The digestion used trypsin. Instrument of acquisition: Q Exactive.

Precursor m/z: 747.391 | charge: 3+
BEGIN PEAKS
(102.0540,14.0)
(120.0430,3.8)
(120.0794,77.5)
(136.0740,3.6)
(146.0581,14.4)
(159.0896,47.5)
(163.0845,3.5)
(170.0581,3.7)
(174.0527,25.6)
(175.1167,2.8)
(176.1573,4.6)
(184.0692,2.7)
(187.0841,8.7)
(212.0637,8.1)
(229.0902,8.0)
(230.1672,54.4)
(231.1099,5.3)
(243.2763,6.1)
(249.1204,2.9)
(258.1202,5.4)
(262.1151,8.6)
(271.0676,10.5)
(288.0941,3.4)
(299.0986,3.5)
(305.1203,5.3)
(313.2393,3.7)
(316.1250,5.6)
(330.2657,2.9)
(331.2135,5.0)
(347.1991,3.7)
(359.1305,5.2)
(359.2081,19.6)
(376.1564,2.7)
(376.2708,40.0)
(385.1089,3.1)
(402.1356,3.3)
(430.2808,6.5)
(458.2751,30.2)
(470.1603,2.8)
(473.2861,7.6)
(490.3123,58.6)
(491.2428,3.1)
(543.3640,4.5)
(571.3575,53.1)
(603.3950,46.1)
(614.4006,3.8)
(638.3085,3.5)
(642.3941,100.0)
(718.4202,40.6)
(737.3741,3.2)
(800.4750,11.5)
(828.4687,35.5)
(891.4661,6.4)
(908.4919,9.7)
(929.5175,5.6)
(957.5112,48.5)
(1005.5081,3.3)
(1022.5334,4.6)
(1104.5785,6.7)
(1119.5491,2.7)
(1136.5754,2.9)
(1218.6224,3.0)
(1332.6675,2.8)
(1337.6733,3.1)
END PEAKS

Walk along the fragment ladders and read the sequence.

For precursor m/z 747.391 and charge 3+: neutral mass 2239.151 Da.

We read the y series from the C-terminus, starting from water plus a proton (19.018):
y1 376.2708: +357.2530 = K(+229.16)
y2 490.3123: +114.0415 = N
y3 603.3950: +113.0827 = L/I
y4 718.4202: +115.0252 = D
y5 908.4919: +190.0717 = W(+3.99)
y6 1022.5334: +114.0415 = N
y7 1136.5754: +114.0420 = N
From the end of the y ladder to the whole peptide (MH+): 1103.58 = a stretch that the mass alone does not identify

b series read N-terminus first; origin at a proton (1.007):
b1 359.2081: +358.2008 = E with the terminal +229.16
b2 458.2751: +99.0670 = V
b3 571.3575: +113.0824 = L/I
b4 642.3941: +71.0366 = A
b5 828.4687: +186.0746 = W
b6 957.5112: +129.0425 = E
b7 1104.5785: +147.0673 = F
b8 1218.6224: +114.0439 = N
b9 1332.6675: +114.0451 = N

The peptide that matches is [TMT6plex]-EVLAWEFNNW[Trp->Kynurenin]DLNK[TMT6plex], with a calculated mass of 2239.168 Da. These steps cannot tell L from I.

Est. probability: 90%
What each peak is: 102.0540 (imm E); 120.0794 (imm F); 159.0896 (imm W); 229.0902 (int NN); 230.1672 (whole tag); 258.1202 (int AW); 262.1151 (int FN); 305.1203 (int NW[Trp->Kynurenin]); 316.1250 (int WE); 331.2135 (a1); 359.2081 (b1); 376.1564 (int FNN); 376.2708 (y1); 430.2808 (a2); 458.2751 (b2); 473.2861 (y2-NH3); 490.3123 (y2); 543.3640 (a3); 571.3575 (b3); 603.3950 (y3); 614.4006 (a4); 642.3941 (b4); 718.4202 (y4); 800.4750 (a5); 828.4687 (b5); 891.4661 (y5-NH3); 908.4919 (y5); 929.5175 (a6); 957.5112 (b6); 1005.5081 (y6-NH3); 1022.5334 (y6); 1104.5785 (b7); 1119.5491 (y7-NH3); 1136.5754 (y7); 1218.6224 (b8); 1332.6675 (b9)